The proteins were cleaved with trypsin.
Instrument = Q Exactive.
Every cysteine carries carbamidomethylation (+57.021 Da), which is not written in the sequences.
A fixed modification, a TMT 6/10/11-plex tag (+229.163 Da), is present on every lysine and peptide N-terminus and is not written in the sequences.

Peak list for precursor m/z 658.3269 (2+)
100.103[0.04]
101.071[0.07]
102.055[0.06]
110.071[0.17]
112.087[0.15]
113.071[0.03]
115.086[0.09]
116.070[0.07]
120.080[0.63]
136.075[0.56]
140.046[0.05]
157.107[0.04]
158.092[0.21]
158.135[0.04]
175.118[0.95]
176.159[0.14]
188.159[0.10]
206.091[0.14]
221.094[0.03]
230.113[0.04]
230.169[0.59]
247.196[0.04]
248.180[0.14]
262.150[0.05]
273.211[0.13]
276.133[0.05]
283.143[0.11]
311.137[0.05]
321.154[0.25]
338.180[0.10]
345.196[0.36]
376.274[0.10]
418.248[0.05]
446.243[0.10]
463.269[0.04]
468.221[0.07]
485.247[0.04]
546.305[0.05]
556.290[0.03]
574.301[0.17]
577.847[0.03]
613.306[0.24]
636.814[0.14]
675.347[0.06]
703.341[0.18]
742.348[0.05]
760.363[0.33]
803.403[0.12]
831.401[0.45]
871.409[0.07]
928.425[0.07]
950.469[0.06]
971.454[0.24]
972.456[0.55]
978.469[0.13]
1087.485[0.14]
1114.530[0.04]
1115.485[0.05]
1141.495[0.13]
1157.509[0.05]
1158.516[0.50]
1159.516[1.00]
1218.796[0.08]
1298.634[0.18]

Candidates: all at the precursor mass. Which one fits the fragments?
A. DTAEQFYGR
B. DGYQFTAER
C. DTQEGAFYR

The answer is C, DTQEGAFYR. A count of matched b and y ions gives 4 for A, 3 for B and 14 for C.

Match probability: 0.99
Marked peaks:
101.071 imm(Q)
102.055 imm(E)
112.087 imm(R-17)
120.080 imm(F)
136.075 imm(Y)
157.107 y1-18
158.092 y1-17
175.118 y1
230.113 internal-TQ
230.169 cleaved tag
276.133 internal-GAF
283.143 internal-FY-28
311.137 internal-FY
321.154 y2-17
338.180 y2
345.196 b1
418.248 a2
446.243 b2
468.221 y3-17
485.247 y3
546.305 a3
556.290 y4
574.301 b3
613.306 y5
675.347 a4
703.341 b4
742.348 y6
760.363 b5
803.403 a6
831.401 b6
950.469 a7
971.454 y8
978.469 b7